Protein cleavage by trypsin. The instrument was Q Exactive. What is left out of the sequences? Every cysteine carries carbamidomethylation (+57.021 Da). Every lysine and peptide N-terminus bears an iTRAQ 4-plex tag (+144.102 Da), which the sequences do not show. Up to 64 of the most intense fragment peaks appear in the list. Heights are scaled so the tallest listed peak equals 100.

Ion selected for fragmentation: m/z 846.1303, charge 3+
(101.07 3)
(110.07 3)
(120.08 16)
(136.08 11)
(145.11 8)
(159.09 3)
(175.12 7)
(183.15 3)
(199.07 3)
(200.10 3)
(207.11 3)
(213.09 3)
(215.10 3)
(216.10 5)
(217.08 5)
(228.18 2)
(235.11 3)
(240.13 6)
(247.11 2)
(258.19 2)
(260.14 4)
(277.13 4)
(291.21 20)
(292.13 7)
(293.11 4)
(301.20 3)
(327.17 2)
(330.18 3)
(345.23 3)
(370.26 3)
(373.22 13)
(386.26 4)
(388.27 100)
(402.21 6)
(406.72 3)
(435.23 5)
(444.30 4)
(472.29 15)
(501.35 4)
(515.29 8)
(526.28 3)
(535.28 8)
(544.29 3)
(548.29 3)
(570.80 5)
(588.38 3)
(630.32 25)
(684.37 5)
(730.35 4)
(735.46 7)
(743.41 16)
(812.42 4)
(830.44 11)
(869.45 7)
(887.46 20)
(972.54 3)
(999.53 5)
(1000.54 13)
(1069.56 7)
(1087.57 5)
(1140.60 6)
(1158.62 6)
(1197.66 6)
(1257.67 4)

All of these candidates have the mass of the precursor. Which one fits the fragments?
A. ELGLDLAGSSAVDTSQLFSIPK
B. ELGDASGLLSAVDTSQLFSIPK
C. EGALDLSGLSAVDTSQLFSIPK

It's C: EGALDLSGLSAVDTSQLFSIPK.

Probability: 0.99
Fragment assignments:
  101.07 Q immonium
  120.08 F immonium
  145.11 cleaved tag
  199.07 int(DT-H2O)
  207.11 int(FS-CO)
  215.10 int(VD)
  216.10 int(SQ)
  217.08 int(DT)
  235.11 int(FS)
  291.21 y1
  370.26 y2-H2O
  388.27 y2
  402.21 b3
  501.35 y3
  515.29 b4
  588.38 y4
  630.32 b5
  735.46 y5
  743.41 b6
  812.42 b7-H2O
  830.44 b7
  869.45 b8-H2O
  887.46 b8
  972.54 a9
  1000.54 b9
  1069.56 b10-H2O
  1087.57 b10
  1140.60 b11-H2O
  1158.62 b11
  1257.67 b12